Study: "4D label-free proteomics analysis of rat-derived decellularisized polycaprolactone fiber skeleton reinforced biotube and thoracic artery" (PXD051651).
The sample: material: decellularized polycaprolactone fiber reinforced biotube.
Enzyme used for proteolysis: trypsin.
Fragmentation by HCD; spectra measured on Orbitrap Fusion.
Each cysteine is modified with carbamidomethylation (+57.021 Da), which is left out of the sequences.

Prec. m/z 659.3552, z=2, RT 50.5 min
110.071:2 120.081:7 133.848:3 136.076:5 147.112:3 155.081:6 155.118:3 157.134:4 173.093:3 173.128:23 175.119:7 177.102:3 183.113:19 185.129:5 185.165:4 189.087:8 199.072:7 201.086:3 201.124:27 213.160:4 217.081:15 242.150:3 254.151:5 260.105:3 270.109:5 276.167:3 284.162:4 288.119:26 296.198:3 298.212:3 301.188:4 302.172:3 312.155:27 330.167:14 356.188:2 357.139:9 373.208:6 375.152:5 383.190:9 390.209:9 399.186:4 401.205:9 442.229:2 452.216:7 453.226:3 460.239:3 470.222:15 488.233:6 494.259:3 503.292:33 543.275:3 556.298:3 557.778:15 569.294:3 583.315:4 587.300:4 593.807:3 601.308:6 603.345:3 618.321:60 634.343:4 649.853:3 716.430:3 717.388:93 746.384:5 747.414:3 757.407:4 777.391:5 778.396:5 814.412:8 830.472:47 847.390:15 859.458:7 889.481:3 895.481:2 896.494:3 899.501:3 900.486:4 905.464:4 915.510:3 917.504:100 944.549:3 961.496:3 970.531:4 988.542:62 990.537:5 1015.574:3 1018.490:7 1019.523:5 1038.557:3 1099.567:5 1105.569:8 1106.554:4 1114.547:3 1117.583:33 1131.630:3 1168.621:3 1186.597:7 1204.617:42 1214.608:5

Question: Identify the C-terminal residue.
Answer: Arginine [R].

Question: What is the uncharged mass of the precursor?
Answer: 1316.696 Da, the result of (m/z minus 1.00728) times 2.

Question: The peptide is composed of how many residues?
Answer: Its length is 12 residues.

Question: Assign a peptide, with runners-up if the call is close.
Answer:
1. ISEASLVDLNTR | 99%

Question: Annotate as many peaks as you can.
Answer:
173.093: int EA-CO
173.128: a2
175.119: y1
183.113: b2-H2O
185.165: int LV-CO
189.087: int SE-CO
199.072: int SE-H2O
201.086: int EA
201.124: b2
213.160: int LV
217.081: int SE
270.109: int SEA-H2O
276.167: y2
288.119: int SEA
302.172: a3
312.155: b3-H2O
330.167: b3
373.208: a4
375.152: int SEAS
383.190: b4-H2O
390.209: y3
401.205: b4
442.229: int VDLN
460.239: a5
470.222: b5-H2O
488.233: b5
503.292: y4
583.315: b6-H2O
593.807: y11-H2O 2+
618.321: y5
717.388: y6
830.472: y7
899.501: y8-H2O
900.486: y8-NH3
917.504: y8
970.531: y9-H2O
988.542: y9
1099.567: y10-H2O
1117.583: y10
1186.597: y11-H2O
1204.617: y11